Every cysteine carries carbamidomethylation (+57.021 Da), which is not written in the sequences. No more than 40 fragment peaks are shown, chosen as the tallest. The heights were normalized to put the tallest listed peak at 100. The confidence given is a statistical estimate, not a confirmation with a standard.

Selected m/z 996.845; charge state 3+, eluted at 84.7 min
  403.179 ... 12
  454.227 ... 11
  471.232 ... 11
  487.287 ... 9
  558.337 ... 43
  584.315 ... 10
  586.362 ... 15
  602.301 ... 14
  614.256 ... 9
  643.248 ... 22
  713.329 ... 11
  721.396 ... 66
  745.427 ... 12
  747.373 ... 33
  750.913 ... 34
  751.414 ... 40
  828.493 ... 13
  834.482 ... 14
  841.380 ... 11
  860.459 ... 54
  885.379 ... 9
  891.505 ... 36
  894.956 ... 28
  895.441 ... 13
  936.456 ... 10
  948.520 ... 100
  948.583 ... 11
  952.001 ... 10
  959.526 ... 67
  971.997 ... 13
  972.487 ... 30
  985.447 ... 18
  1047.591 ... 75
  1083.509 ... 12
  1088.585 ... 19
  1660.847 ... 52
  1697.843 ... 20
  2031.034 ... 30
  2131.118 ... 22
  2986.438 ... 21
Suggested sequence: unidentified

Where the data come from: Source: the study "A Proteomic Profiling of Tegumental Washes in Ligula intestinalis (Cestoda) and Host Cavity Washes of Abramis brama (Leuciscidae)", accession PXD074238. Experimental condition: extract: PBS wash with protease inhibitors. Proteolysis was carried out with trypsin. Note that the instrument was timsTOF Pro.